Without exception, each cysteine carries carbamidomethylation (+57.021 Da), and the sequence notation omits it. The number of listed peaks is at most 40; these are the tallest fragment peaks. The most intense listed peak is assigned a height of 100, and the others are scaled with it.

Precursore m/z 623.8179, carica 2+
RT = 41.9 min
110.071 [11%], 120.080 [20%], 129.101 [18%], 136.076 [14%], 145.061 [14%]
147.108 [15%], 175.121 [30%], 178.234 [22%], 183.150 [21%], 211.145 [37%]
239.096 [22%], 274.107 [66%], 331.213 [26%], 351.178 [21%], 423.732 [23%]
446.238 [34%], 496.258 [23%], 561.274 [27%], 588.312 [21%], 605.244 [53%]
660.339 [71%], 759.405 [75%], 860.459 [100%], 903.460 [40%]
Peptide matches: {"SGELTVVDDVGR": "99%"}
Theoretical neutral mass: 1245.6201 Da
Error: +0.9 ppm
Matched intensity: 55%
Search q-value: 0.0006
Observed mass: 1245.621 Da
Stretches of unproven order: S1-G2, V10-G11
Peaks accounted for: y1 (175.121); y3 (331.213); y4 (446.238); y5 (561.274); y6 (660.339); y7 (759.405); y8 (860.459); b2 (145.061); b3 (274.107)

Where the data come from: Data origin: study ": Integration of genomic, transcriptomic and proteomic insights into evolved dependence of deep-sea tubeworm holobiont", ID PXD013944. Recorded for this sample: organism: Paraescarpia echinospica with endosymbiont; material: trophosome; setting: deep-sea cold seep. Cleaved with trypsin. The mass spectrometer was LTQ Orbitrap.